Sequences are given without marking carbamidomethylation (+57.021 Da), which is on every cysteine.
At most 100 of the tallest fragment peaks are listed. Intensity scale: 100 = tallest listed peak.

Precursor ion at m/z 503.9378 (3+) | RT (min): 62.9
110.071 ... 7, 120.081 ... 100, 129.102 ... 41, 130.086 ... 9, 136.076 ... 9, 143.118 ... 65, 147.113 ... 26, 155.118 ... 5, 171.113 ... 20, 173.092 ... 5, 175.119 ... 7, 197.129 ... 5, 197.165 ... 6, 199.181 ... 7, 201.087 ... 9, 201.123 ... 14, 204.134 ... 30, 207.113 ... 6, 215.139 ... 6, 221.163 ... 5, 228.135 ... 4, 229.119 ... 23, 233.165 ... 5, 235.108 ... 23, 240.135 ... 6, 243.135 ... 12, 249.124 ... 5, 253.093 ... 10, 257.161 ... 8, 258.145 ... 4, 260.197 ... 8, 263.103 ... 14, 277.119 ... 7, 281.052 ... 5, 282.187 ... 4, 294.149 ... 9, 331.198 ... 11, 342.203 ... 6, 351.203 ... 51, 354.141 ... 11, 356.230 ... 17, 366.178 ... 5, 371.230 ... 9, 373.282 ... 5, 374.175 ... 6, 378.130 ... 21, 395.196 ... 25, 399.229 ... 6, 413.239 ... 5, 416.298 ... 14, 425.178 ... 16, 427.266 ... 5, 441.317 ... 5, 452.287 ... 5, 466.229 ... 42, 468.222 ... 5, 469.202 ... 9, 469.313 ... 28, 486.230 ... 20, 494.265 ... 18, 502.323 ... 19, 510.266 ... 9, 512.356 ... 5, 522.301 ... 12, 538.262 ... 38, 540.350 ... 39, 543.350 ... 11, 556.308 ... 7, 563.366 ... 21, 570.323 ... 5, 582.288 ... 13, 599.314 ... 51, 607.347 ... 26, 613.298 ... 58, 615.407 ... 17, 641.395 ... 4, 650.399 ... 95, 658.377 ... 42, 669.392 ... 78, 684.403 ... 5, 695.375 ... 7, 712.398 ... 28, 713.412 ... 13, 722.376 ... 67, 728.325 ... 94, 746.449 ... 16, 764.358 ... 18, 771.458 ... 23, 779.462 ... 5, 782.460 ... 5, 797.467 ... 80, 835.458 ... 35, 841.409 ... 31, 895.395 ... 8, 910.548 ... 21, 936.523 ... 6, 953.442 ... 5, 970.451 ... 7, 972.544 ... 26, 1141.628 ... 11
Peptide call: ATDHIPEMIEIIK, probability 90%
Calculated mass: 1508.7909 Da
Error: +0.5 ppm
Backbone bonds with an ion: 9 of 12
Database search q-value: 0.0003
Neutral mass: 1508.792 Da
Residues whose order the peaks leave open: A1-T2, D3-H4, P6-E7
Fragment assignments: {"147.113": "y(1)", "260.197": "y(2)", "373.282": "y(3)", "502.323": "y(4)", "615.407": "y(5)", "746.449": "y(6)", "972.544": "y(8)", "173.092": "b(2)", "425.178": "b(4)", "538.262": "b(5)", "764.358": "b(7)", "895.395": "b(8)", "129.102": "y(1)-18", "130.086": "y(1)-17", "510.266": "a(5)", "110.071": "H immonium"}
Likely interfering peptide: KGENGLLFSFLRK (3+), giving y(3) 416.298, b(5) 486.230, y(4) 563.366, b(6) 599.314, y(5) 650.399, b(7) 712.398, y(6) 797.467, y(7) 910.548

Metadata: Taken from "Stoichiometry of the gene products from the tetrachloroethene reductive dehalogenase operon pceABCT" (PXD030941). Cleavage enzyme: trypsin. Instrument for these spectra: Orbitrap Exploris 480.